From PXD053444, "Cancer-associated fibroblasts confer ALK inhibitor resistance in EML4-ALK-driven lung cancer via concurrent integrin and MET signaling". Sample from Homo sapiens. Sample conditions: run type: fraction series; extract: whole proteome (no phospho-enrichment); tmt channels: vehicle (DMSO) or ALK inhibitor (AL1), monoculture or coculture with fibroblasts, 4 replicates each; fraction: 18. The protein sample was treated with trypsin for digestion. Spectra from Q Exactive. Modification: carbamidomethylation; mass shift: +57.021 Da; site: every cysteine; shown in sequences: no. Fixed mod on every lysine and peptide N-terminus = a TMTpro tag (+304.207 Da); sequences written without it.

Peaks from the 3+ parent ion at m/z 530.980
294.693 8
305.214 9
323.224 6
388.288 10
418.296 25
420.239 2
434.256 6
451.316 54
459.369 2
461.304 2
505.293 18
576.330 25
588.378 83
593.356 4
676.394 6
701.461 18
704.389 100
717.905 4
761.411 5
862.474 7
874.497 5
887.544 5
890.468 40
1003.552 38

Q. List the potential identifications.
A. EAAQWLHK - 99%

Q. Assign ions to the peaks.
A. 294.693: y2++ | 305.214: tag ion | 434.256: b1 | 451.316: y1 | 505.293: b2 | 576.330: b3 | 588.378: y2 | 676.394: a4 | 701.461: y3 | 704.389: b4 | 862.474: a5 | 887.544: y4 | 890.468: b5 | 1003.552: b6

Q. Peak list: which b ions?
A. b1, b2, b3, b4, b5 and b6.

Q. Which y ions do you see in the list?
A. y1, y2, y3 and y4.

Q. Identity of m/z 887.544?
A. The annotation at m/z 887.544 is y4, which stands for the last 4 residues (WLHK), charge 1+.

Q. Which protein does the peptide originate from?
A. 1-acyl-sn-glycerol-3-phosphate acyltransferase gamma (AGPAT3, Q9NRZ7), residues 269 to 276.